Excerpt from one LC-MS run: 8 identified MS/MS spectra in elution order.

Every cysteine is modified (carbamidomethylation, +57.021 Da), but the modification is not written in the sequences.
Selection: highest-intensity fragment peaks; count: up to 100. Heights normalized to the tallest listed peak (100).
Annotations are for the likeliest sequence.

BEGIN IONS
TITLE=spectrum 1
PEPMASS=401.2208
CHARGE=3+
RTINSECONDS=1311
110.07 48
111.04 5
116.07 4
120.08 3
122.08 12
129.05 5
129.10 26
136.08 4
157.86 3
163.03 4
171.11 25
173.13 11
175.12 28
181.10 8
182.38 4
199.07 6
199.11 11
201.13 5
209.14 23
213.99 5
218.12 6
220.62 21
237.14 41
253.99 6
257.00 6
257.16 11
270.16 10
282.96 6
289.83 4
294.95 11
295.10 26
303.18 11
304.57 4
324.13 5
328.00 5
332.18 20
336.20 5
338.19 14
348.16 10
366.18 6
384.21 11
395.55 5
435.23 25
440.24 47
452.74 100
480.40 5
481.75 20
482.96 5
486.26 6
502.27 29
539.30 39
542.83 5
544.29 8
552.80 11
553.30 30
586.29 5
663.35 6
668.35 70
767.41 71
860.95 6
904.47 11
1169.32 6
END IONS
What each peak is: 175.12 y1 +R, 303.18 y2 +Q, 440.24 y3 +H, 220.62 y3^2, 539.30 y4 +V, 270.16 y4^2, 668.35 y5 +E, 767.41 y6 +V, 384.21 y6^2, 904.47 y7 +H, 452.74 y7^2, 502.27 y8^2 +V, 552.80 y9^2 +T, 199.11 b2 +PT, 435.23 b4 +VH, 218.12 b4^2, 663.35 b6 +VE, 332.18 b6^2, 544.29 y9-17^2, 181.10 b2-18, 171.11 a2, 173.13 TV-28 internal, 201.13 TV internal, 209.14 VH-28 internal, 237.14 VH internal, 336.20 VHV internal, 348.16 HVE-18 internal, 366.18 HVE internal, 110.07 imm(H)
Call: PTVHVEVHQR - very strong
Measured neutral mass: 1200.641 Da

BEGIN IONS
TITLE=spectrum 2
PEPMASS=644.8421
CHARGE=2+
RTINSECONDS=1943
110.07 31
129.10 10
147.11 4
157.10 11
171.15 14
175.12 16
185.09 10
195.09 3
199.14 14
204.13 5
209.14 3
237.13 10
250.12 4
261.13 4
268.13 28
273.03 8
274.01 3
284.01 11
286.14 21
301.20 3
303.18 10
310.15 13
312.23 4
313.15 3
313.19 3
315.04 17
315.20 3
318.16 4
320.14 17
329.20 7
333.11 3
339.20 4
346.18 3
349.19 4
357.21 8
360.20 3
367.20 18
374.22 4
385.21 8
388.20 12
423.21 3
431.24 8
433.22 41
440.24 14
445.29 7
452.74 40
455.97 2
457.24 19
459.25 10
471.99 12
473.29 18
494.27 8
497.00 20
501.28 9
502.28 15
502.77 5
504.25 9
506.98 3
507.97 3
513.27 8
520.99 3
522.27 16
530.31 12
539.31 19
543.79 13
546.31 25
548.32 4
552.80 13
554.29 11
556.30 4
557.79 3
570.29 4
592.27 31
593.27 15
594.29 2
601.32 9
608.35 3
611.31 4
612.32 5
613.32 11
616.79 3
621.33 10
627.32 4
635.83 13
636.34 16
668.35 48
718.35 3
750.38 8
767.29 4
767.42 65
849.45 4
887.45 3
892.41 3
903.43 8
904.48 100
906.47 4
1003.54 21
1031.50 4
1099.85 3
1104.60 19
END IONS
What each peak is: 175.12 y1 +R, 303.18 y2 +Q, 440.24 y3 +H, 539.31 y4 +V, 668.35 y5 +E, 767.42 y6 +V, 904.48 y7 +H, 452.74 y7^2, 1003.54 y8 +V, 502.28 y8^2, 1104.60 y9 +T, 552.80 y9^2, 601.32 y10^2 +P, 185.09 b2 +SP, 286.14 b3 +T, 385.21 b4 +V, 522.27 b5 +H, 621.33 b6 +V, 750.38 b7 +E, 849.45 b8 +V, 557.79 b10^2 +HQ, 423.21 y3-17, 887.45 y7-17, 543.79 y9-18^2, 268.13 b3-18, 367.20 b4-18, 504.25 b5-18, 157.10 a2, 357.21 a4, 494.27 a5, 635.83 precursor-18^2, 636.34 precursor-17^2, 209.14 VH-28 internal, 237.13 VH internal, 110.07 imm(H)
Call: SPTVHVEVHQR - very strong
Measured neutral mass: 1287.670 Da

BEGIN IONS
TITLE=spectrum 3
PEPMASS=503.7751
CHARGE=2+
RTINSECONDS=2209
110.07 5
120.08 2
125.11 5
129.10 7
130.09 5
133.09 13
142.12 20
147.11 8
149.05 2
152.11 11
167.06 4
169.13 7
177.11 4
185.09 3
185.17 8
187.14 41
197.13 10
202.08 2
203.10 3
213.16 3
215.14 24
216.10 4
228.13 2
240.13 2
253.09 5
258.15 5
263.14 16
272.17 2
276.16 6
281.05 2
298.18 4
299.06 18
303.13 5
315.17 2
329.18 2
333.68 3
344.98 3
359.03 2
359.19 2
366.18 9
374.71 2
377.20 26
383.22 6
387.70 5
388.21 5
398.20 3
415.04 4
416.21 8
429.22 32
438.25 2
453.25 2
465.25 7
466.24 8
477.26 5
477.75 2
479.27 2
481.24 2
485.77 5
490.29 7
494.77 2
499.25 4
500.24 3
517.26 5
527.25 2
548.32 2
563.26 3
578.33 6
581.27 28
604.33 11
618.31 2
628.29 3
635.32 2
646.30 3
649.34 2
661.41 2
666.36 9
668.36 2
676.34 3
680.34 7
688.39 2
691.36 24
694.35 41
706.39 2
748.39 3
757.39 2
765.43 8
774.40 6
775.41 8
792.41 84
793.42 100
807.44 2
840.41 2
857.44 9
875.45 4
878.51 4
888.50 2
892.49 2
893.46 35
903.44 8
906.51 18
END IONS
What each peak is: 147.11 y1 +K, 276.16 y2 +E, 377.20 y3 +T, 490.29 y4 +I, 604.33 y5 +N, 691.36 y6 +S, 792.41 y7 +T, 893.46 y8 +T, 215.14 b2 +LT, 517.26 b5 +TSN, 129.10 y1-18, 130.09 y1-17, 258.15 y2-18, 359.19 y3-18, 774.40 y7-18, 387.70 y7-18^2, 875.45 y8-18, 197.13 b2-18, 298.18 b3-18, 499.25 b5-18, 500.24 b5-17, 187.14 a2, 494.77 precursor-18^2, 303.13 TSN internal, 315.17 SNI internal, 329.18 NIT internal, 416.21 TSNI internal
Call: LTTSNITEK - very strong
Measured neutral mass: 1005.536 Da

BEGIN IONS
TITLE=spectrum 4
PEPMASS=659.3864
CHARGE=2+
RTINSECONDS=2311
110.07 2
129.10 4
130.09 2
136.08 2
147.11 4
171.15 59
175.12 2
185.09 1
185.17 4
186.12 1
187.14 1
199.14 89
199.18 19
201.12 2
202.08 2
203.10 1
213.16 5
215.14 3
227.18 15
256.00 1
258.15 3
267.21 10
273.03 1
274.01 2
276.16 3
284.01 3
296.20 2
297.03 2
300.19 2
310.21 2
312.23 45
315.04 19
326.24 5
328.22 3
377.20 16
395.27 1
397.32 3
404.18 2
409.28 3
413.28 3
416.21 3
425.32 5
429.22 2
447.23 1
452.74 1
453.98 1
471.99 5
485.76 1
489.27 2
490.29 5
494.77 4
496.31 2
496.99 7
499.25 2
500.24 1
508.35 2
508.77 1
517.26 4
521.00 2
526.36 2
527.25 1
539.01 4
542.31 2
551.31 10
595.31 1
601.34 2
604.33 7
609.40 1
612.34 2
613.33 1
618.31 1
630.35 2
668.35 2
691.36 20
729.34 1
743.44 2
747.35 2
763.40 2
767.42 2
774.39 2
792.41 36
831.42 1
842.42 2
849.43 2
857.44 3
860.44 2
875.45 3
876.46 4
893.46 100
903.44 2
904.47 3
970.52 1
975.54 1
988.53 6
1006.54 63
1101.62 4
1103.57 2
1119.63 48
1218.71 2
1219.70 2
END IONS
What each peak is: 147.11 y1 +K, 276.16 y2 +E, 377.20 y3 +T, 490.29 y4 +I, 604.33 y5 +N, 691.36 y6 +S, 792.41 y7 +T, 893.46 y8 +T, 447.23 y8^2, 1006.54 y9 +L, 1119.63 y10 +I, 1218.71 y11 +V, 199.14 b2 +VV, 312.23 b3 +I, 425.32 b4 +L, 526.36 b5 +T, 129.10 y1-18, 130.09 y1-17, 258.15 y2-18, 875.45 y8-18, 988.53 y9-18, 494.77 y9-18^2, 1101.62 y10-18, 551.31 y10-18^2, 601.34 y11-17^2, 508.35 b5-18, 609.40 b6-18, 171.15 a2, 397.32 a4, 185.09 TT-18 internal, 185.17 VI-28 internal, 187.14 LT-28 internal, 199.18 IL-28 internal, 202.08 SN internal, 203.10 TT internal, 213.16 VI internal, 215.14 LT internal, 227.18 IL internal, 310.21 ILT-18 internal, 326.24 VIL internal, 328.22 ILT internal, 404.18 TTSN internal, 416.21 TSNI internal
Call: VVILTTSNITEK - very strong
Measured neutral mass: 1316.758 Da

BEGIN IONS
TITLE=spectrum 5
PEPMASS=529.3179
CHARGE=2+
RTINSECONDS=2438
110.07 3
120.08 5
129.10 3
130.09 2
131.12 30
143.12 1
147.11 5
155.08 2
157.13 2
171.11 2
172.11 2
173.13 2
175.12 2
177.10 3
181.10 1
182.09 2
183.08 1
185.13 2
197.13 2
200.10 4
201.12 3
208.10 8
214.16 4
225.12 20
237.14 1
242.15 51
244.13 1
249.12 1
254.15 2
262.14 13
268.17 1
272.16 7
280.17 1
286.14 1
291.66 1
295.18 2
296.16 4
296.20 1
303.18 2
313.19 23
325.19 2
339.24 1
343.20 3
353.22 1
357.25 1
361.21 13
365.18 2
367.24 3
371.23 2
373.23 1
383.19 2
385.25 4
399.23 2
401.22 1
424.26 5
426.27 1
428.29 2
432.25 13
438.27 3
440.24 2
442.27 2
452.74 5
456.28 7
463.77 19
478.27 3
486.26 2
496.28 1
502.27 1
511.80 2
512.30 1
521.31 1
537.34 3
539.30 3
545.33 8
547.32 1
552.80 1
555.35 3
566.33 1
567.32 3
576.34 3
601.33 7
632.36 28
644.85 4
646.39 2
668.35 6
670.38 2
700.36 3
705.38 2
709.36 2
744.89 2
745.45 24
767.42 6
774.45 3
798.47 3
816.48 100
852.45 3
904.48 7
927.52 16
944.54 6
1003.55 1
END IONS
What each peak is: 147.11 y1 +K, 262.14 y2 +D, 361.21 y3 +V, 432.25 y4 +A, 545.33 y5 +L, 632.36 y6 +S, 745.45 y7 +L, 373.23 y7^2, 816.48 y8 +A, 944.54 y9 +Q, 242.15 b2 +LQ, 313.19 b3 +A, 426.27 b4 +L, 129.10 y1-18, 130.09 y1-17, 244.13 y2-18, 343.20 y3-18, 798.47 y8-18, 927.52 y9-17, 463.77 y9-18^2, 225.12 b2-17, 295.18 b3-18, 296.16 b3-17, 496.28 b5-17, 214.16 a2, 143.12 AV-28 internal, 157.13 AL-28 internal, 171.11 AV internal, 172.11 QA-28 internal, 173.13 LS-28 internal, 185.13 AL internal, 200.10 QA internal, 201.12 LS internal, 254.15 ALS-18 internal, 272.16 ALS internal, 286.14 AVD internal, 371.23 SLAV internal, 385.25 ALSL internal
Call: LQALSLAVDK - very strong
Measured neutral mass: 1056.621 Da

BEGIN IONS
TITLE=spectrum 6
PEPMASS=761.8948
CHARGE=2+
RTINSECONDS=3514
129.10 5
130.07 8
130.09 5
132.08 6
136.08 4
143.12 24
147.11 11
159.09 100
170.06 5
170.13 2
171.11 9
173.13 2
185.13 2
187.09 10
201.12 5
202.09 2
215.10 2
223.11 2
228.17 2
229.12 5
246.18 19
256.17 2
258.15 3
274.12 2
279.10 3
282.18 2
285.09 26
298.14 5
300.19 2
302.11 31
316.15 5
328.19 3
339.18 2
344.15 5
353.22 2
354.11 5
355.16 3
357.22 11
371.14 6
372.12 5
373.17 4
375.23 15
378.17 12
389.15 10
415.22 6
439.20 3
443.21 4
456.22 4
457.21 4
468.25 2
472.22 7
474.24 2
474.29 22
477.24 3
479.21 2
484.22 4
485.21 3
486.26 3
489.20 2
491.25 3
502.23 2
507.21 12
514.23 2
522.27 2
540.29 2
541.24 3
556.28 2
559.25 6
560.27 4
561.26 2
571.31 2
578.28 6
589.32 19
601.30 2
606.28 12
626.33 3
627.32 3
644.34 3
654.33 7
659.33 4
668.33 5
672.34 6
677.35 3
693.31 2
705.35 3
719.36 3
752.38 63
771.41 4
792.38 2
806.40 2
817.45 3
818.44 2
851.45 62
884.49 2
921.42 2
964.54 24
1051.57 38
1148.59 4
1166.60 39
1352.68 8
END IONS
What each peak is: 147.11 y1 +K, 246.18 y2 +V, 375.23 y3 +E, 474.29 y4 +V, 589.32 y5 +D, 752.38 y6 +Y, 851.45 y7 +V, 964.54 y8 +L, 1051.57 y9 +S, 1166.60 y10 +D, 1352.68 y11 +W, 171.11 b2 +GL, 472.22 b4 +WD, 559.25 b5 +S, 672.34 b6 +L, 771.41 b7 +V, 129.10 y1-18, 130.09 y1-17, 228.17 y2-18, 571.31 y5-18, 1148.59 y10-18, 668.33 y11-17^2, 339.18 b3-18, 541.24 b5-18, 654.33 b6-18, 143.12 a2, 644.34 a6, 173.13 SL-28 internal, 201.12 SL internal, 215.10 DV internal, 229.12 VE internal, 274.12 WD-28 internal, 279.10 YD internal, 282.18 SLV-18 internal, 298.14 DSL-18 internal, 300.19 SLV internal, 302.11 WD internal, 316.15 DSL internal, 328.19 VEV internal, 344.15 DVE internal, 371.14 WDS-18 internal, 378.17 VYD internal, 389.15 WDS internal, 415.22 DSLV internal, 443.21 DVEV internal, 477.24 VYDV internal, 491.25 LVYD internal, 507.21 YDVE internal, 136.08 imm(Y), 159.09 imm(W)
Call: GLWDSLVYDVEVK - very strong
Measured neutral mass: 1521.775 Da

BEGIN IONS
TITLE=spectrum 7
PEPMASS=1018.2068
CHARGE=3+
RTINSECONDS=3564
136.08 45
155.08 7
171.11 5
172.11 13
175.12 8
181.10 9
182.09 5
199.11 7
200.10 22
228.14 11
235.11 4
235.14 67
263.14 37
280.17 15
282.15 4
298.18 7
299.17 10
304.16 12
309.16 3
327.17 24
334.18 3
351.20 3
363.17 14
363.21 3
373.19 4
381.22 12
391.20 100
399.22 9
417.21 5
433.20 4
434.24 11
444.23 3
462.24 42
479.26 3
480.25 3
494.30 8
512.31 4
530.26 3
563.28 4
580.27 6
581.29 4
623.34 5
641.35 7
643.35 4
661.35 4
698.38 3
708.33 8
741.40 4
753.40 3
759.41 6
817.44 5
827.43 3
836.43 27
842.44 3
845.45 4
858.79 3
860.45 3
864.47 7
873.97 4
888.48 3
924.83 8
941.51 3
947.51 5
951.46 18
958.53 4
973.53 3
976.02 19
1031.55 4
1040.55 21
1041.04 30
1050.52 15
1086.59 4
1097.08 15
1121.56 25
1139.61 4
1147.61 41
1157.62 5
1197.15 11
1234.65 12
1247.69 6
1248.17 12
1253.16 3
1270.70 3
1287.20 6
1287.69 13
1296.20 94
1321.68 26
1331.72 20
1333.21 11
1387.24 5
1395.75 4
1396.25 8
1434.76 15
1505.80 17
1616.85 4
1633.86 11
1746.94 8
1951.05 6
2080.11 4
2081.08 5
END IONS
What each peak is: 175.12 y1 +R, 304.16 y2 +E, 433.20 y3 +E, 580.27 y4 +F, 708.33 y5 +Q, 836.43 y6 +K, 951.46 y7 +D, 1050.52 y8 +V, 1121.56 y9 +A, 1234.65 y10 +L, 1321.68 y11 +S, 661.35 y11^2, 1434.76 y12 +L, 1505.80 y13 +A, 753.40 y13^2, 1633.86 y14 +Q, 817.44 y14^2, 1746.94 y15 +L, 873.97 y15^2, 947.51 y16^2 +F, 1951.05 y17 +G, 976.02 y17^2, 1040.55 y18^2 +E, 1097.08 y19^2 +I, 1147.61 y20^2 +T, 1197.15 y21^2 +V, 1296.20 y23^2 +PT, 1331.72 y24^2 +A, 1395.75 y25^2 +Q, 263.14 b2 +YV, 391.20 b3 +Q, 462.24 b4 +A, 759.41 b7 +PTV, 860.45 b8 +T, 1616.85 y14-17, 1287.69 y23-17^2, 1387.24 y25-17^2, 373.19 b3-18, 444.23 b4-18, 741.40 b7-18, 842.44 b8-18, 235.14 a2, 363.21 a3, 434.24 a4, 171.11 AV internal, 172.11 QA-28 internal, 181.10 PT-18 internal, 199.11 PT internal, 200.10 QA internal, 228.14 VQ internal, 280.17 PTV-18 internal, 298.18 PTV internal, 299.17 VQA internal, 399.22 PTVT internal, 512.31 PTVTI internal, 641.35 PTVTIE internal, 136.08 imm(Y), 1041.04 y18^2 isotope, 1396.25 y25^2 isotope
Call: YVQAPTVTIEGFLQALSLAVDKQFEER - very strong
Measured neutral mass: 3051.599 Da

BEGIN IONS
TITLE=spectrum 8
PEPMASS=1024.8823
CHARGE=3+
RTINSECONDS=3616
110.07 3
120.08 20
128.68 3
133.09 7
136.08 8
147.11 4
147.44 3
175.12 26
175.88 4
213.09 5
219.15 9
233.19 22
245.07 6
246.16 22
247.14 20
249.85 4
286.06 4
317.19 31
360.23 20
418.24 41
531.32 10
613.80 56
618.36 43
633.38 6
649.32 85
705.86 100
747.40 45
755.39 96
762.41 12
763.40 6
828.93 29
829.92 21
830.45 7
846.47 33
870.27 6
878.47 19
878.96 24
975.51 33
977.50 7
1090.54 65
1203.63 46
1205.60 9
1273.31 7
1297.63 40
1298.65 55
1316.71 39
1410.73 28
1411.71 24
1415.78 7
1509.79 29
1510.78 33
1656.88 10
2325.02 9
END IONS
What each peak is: 175.12 y1 +R, 246.16 y2 +A, 317.19 y3 +A, 418.24 y4 +T, 531.32 y5 +L, 618.36 y6 +S, 747.40 y7 +E, 846.47 y8 +V, 975.51 y9 +E, 1090.54 y10 +D, 1203.63 y11 +I, 1316.71 y12 +L, 1415.78 y13 +V, 1298.65 b11, 219.15 VF-28 internal, 247.14 VF internal, 360.23 LVF internal, 120.08 imm(F)
Call: (carb)-KIQDLIDDKDALVFVLIDEVESLTAAR - strong
Measured neutral mass: 3071.625 Da

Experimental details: Organism(s): Homo sapiens. Fragmentation mode: HCD.